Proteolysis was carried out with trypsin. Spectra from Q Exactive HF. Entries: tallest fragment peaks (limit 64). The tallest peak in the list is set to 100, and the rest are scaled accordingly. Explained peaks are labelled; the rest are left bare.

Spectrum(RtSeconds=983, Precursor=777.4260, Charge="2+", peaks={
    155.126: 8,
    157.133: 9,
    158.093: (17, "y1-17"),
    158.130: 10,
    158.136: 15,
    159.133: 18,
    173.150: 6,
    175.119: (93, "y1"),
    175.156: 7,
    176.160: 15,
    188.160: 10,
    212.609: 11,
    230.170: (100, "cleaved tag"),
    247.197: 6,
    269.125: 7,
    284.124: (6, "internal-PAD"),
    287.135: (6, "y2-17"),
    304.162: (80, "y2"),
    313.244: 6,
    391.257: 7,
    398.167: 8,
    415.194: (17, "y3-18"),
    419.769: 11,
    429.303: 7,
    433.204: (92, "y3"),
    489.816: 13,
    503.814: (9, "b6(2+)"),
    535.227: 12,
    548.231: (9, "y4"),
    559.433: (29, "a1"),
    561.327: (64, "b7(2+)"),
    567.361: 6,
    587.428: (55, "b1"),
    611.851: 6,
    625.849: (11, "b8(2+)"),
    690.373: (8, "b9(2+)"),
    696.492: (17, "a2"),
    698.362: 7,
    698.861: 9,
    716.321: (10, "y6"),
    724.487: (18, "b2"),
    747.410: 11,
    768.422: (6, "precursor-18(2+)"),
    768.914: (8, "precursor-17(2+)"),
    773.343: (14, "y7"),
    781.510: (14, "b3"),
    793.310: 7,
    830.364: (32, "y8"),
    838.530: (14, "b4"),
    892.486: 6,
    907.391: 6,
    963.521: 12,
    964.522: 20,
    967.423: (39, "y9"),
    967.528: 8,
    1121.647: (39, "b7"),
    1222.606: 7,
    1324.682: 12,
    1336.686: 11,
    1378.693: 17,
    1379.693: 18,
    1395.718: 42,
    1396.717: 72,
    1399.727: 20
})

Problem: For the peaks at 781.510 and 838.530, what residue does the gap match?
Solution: For a gap of 57.020, the match is glycine (G), with residue mass 57.021.

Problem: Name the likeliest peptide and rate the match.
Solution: [+229.1629]-K[+229.1629]HGGPADEER
Assignment confidence: 0.99
Other contenders: none in contention

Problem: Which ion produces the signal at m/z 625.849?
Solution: m/z 625.849, ion b8(2+), the first 8 residues (KHGGPADE), charge 2+.

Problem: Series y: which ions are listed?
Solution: y1, y2, y3, y4, y6, y7, y8 and y9.

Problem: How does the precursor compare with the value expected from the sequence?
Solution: The calculated m/z equals 777.4255; accordingly, the error equals +0.7 ppm.

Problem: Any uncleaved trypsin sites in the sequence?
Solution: 1, after K1.